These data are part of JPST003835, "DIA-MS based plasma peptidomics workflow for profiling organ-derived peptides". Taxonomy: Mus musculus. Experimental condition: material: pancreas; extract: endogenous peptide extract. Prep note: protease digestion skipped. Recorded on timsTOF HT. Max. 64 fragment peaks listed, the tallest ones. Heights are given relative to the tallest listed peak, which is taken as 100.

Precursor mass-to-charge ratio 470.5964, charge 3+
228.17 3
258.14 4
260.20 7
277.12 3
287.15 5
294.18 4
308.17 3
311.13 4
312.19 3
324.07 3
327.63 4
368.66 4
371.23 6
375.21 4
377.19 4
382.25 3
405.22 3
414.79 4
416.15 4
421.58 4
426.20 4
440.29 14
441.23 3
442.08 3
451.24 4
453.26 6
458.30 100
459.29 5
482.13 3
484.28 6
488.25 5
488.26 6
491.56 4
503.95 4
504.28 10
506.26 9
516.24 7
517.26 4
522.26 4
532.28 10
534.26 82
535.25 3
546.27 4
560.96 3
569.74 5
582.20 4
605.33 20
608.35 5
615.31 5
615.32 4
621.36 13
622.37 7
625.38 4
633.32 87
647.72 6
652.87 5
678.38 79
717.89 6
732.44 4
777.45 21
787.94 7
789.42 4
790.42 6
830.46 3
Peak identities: y4 (458.30), b5 (633.32), b4 (534.26), y6 (678.38), y7 (777.45), a5 (605.33), y4-H2O (440.29), y5 (621.36), a4 (506.26), y2 (260.20), b4-H2O (516.24), b7 (789.42), b5-H2O (615.32), b2 (258.14), int PTL-H2O (294.18), int PTL (312.19), b3 (405.22)
Candidates:
#1 KEFEVVGYPTLK, 0.99
Modified residues: none | Precursor error: +5.1 ppm | Share of listed intensity explained: 68% | Source protein: Protein disulfide-isomerase A2 (Pdia2, D3Z6P0) | Location: 113-124 | Observed mass: 1408.767 Da | Order not fixed by the main ion series: K1-E2, P9-T10, L11-K12